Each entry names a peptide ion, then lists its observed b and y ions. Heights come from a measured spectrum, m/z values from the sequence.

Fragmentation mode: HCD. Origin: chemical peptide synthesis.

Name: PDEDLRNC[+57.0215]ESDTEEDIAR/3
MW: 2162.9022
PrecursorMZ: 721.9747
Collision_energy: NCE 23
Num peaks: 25
213.087 40 b2
246.156 6 y2
342.130 11 b3
359.240 12 y3
417.204 9 y7++
457.157 41 b4
474.267 27 y4
500.711 9 b8++
565.233 70 b9++
603.310 36 y5
608.749 33 b10++
666.262 68 b11++
716.786 35 b12++
732.352 41 y6
781.307 43 b13++
797.842 10 y13++
833.400 48 y7
854.384 94 y14++
903.342 29 b15++
911.897 27 y15++
948.427 14 y8
959.884 8 b16++
976.419 100 y16++
1033.932 82 y17++
1035.459 40 y9

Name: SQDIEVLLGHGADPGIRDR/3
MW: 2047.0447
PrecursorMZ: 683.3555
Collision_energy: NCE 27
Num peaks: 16
175.119 18 y1
216.098 34 b2
331.125 35 b3
357.206 100 y6++
547.279 10 y10++
575.789 29 y11++
632.331 24 y12++
672.320 9 b6
688.873 22 y13++
713.405 59 y6
738.408 26 y14++
802.929 61 y15++
859.471 37 y16++
916.984 75 y17++
955.509 5 b9
1335.654 31 b13

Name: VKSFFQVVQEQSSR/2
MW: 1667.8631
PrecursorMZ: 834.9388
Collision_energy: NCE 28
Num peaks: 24
175.119 5 y1
228.171 34 b2
262.151 5 y2
315.203 17 b3
349.183 9 y3
462.271 9 b4
477.242 16 y4
604.307 4 y10++
606.284 19 y5
609.340 14 b5
734.343 41 y6
737.398 16 b6
785.405 38 y13++
833.411 77 y7
836.466 27 b7
932.480 50 y8
935.535 14 b8
1060.538 53 y9
1063.594 5 b9
1192.636 6 b10
1207.607 51 y10
1320.695 4 b11
1354.675 31 y11
1441.707 100 y12

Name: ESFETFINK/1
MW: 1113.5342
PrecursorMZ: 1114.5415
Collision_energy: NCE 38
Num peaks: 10
147.113 20 y1
217.082 27 b2
261.156 100 y2
364.150 51 b3
374.240 25 y3
493.193 18 b4
521.308 13 y4
594.241 18 b5
622.356 6 y5
741.309 2 b6

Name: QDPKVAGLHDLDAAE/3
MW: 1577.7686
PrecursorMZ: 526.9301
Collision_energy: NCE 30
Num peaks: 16
148.060 100 y1
219.098 20 y2
244.093 16 b2
341.146 1 b3
469.241 1 b4
473.759 3 b9++
531.272 14 b10++
568.309 2 b5
587.814 7 b11++
639.346 1 b6
645.328 47 b12++
668.349 2 y13++
680.846 50 b13++
716.365 17 b14++
809.452 1 b8
946.510 1 b9

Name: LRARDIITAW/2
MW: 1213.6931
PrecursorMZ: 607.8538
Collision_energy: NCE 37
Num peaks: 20
205.097 53 y1
270.192 4 b2
276.134 22 y2
306.682 100 b5++
363.224 14 b6++
377.182 3 y3
419.767 15 b7++
470.290 24 b8++
490.266 1 y4
497.331 3 b4
505.809 16 b9++
551.312 4 y9++
603.350 2 y5
612.358 9 b5
725.442 3 b6
838.526 2 b7
874.478 1 y7
939.573 1 b8
945.515 8 y8
1010.611 2 b9

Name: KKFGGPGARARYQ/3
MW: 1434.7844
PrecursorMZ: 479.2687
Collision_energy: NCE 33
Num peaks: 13
129.102 20 b2++
147.076 1 y1
231.147 1 b4++
257.197 3 b2
310.140 1 y2
404.266 1 b3
459.749 1 y8++
466.241 1 y3
488.260 2 y9++
516.770 18 y10++
537.278 1 y4
590.305 100 y11++
654.352 55 y12++

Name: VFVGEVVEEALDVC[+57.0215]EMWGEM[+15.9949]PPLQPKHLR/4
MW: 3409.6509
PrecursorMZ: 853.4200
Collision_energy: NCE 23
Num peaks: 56
175.119 5 y1
247.144 73 b2
288.203 2 y2
325.708 6 y5++
346.213 16 b3
389.738 1 y6++
403.234 3 b4
425.262 4 y3
494.806 2 y8++
532.277 18 b5
535.617 10 y13+++
543.333 73 y9++
579.297 10 y14+++
616.850 17 y10++
622.311 3 y15+++
631.345 34 b6
650.410 14 y5
675.655 20 y16+++
681.372 13 y11++
708.678 7 y17+++
709.882 100 y12++
730.413 23 b7
747.020 4 y18+++
778.468 3 y6
784.715 6 y19+++
802.922 83 y13++
808.394 5 y20+++
851.408 4 y21+++
859.456 13 b8
868.442 46 y14++
894.422 3 y22+++
927.445 4 y23+++
932.964 36 y15++
960.468 9 y24+++
988.499 21 b9
988.605 4 y8
1003.482 2 y25+++
1012.979 70 y16++
1022.489 12 y26+++
1055.512 28 y27+++
1059.536 30 b10
1062.513 22 y17++
1085.658 15 y9
1104.535 4 y28+++
1120.026 40 y18++
1172.620 14 b11
1176.568 16 y19++
1212.087 12 y20++
1276.608 11 y21++
1287.647 29 b12
1341.130 17 y22++
1386.715 10 b13
1390.664 10 y23++
1440.198 2 y24++
1675.788 2 b15
1806.829 1 b16

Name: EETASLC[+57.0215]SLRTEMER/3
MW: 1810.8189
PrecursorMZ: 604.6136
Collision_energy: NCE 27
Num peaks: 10
175.119 4 y1
259.092 5 b2
360.140 1 b3
511.258 6 y8++
591.274 30 y9++
647.816 36 y10++
691.332 100 y11++
726.850 36 y12++
777.374 46 y13++
841.895 5 y14++

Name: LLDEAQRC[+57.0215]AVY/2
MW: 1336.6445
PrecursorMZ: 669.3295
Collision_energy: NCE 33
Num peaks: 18
182.081 67 y1
227.175 42 b2
281.150 16 y2
342.202 24 b3
471.245 6 b4
493.740 12 b8++
529.258 8 b9++
578.793 8 b10++
668.318 13 y5
796.377 25 y6
826.442 18 b7
867.414 34 y7
986.472 9 b8
996.457 34 y8
1057.510 62 b9
1111.484 100 y9
1156.578 22 b10
1224.568 10 y10